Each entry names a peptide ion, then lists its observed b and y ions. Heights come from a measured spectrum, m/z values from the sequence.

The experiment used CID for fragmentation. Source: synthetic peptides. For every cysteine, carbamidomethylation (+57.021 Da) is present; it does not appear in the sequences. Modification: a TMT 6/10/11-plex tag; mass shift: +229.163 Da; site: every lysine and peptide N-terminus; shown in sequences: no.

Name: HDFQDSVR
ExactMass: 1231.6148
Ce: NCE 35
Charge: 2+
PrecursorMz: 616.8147
ProductMz	Rel. Int.	ion
175.1190	4	y1
274.1874	2	y2
361.2194	81	y3
367.2291	15	b1
376.1903	2	y6 2+
379.1952	6	b4 2+
436.7086	10	b5 2+
476.2463	4	y4
480.2246	11	b6 2+
482.2561	86	b2
529.7589	1	b7 2+
604.3049	3	y5
629.3245	8	b3
751.3734	86	y6
757.3831	9	b4
866.4003	29	y7
872.4100	100	b5
959.4420	8	b6
1058.5105	11	b7

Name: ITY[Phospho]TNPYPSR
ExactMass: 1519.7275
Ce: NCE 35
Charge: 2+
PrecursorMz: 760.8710
ProductMz	Rel. Int.	ion
262.1510	2	y2
343.2543	32	b1
359.2037	67	y3
444.3019	7	b2
522.2671	7	y4
589.7476	2	y9 2+
619.3198	92	y5
687.3316	7	b3
733.3628	16	y6
788.3793	11	b4
834.4105	11	y7
902.4222	100	b5
999.4750	7	b6
1077.4401	7	y8
1162.5383	87	b7
1178.4878	48	y9
1259.5911	1	b8
1346.6230	7	b9

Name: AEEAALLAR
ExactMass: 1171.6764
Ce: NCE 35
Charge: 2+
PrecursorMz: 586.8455
ProductMz	Rel. Int.	ion
175.1190	13	y1
246.1561	2	y2
272.1843	1	y5 2+
301.2073	17	b1
359.2401	6	y3
430.2499	31	b2
436.7455	1	y8 2+
472.3242	6	y4
543.3613	22	y5
559.2925	44	b3
614.3984	47	y6
630.3297	22	b4
701.3668	71	b5
743.4410	37	y7
814.4508	100	b6
872.4836	29	y8
927.5349	56	b7
998.5720	39	b8

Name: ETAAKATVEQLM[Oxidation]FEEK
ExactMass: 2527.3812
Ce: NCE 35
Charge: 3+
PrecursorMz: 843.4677
ProductMz	Rel. Int.	ion
376.2757	18	y1
480.2999	9	b5 2+
505.3183	27	y2
515.8185	9	b6 2+
566.3423	18	b7 2+
615.8765	36	b8 2+
634.3609	18	y3
680.3978	36	b9 2+
744.4271	100	b10 2+
781.4293	36	y4
800.9692	100	b11 2+
874.4869	27	b12 2+
928.4647	18	y5
948.0211	18	b13 2+
1012.5424	18	b14 2+
1077.0637	9	b15 2+
1085.5951	9	y15 2+